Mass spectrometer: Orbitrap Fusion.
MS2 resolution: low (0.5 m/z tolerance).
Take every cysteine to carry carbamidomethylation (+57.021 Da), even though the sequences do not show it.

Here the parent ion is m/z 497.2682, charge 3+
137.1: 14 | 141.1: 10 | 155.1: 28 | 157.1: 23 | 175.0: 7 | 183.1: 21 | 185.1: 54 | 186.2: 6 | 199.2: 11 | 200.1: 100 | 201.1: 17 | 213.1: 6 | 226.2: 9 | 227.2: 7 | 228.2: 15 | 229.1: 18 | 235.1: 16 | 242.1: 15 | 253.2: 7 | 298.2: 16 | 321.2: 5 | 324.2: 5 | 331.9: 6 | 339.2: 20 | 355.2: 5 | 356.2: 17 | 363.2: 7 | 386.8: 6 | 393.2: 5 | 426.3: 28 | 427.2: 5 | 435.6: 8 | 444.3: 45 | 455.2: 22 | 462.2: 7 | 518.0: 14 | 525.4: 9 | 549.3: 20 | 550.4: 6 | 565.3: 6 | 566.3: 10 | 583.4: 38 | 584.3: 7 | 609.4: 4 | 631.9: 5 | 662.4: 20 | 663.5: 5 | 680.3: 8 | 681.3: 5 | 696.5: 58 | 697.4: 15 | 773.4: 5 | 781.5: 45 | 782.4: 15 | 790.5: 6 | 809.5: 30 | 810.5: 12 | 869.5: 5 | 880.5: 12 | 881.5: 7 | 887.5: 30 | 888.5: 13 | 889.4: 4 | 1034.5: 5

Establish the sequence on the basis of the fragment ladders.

Precursor neutral mass is 1488.783 Da (m/z 497.2682, charge state 3+).

y series, read from the C-terminus, beginning at water plus a proton (19.018):
y(n) 155.1: +136.1 = an unread stretch
y(n) 242.1: +87.0 = S
y(n) 339.2: +97.1 = P
y(n) 426.3: +87.1 = S
y(n) 525.4: +99.1 = V
y(n) 662.4: +137.0 = H
y(n) 790.5: +128.1 = K/Q
y(n) 887.5: +97.0 = P
y(n) 1034.5: +147.0 = F
Subtract the last y ion from the whole peptide (MH+): 455.3 = an unread stretch

Reading, N- to C-terminus: [gap 455.3]FP(K/Q)HVSPS[gap 136.1] (unresolved stretches are given as masses).

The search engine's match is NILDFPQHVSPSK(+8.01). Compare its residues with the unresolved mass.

NILD accounts for the 455.3 gap (calc. 455.238).
K(+8.01) accounts for the 136.1 gap (calc. 136.109).
Total: 1488.782 Da calculated, 1488.783 Da from the precursor.

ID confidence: confident, 99%
Annotated peaks: y1+ = 155.1, y2+ = 242.1, y3+ = 339.2, y4+ = 426.3, y5+ = 525.4, y6+ = 662.4, y6++ = 331.9, y7+ = 790.5, y8+ = 887.5, y8++ = 444.3, y9+ = 1034.5, y9++ = 518.0, y11++ = 631.9, b2+ = 228.2, y3-H2O+ = 321.2, y7-NH3+ = 773.4, y7-H2O++ = 386.8, y8-H2O+ = 869.5, y10-H2O++ = 566.3, b3-NH3+ = 324.2, a2+ = 200.1, y4+ M+1 = 427.2, y6+ M+1 = 663.5, y8+ M+1 = 888.5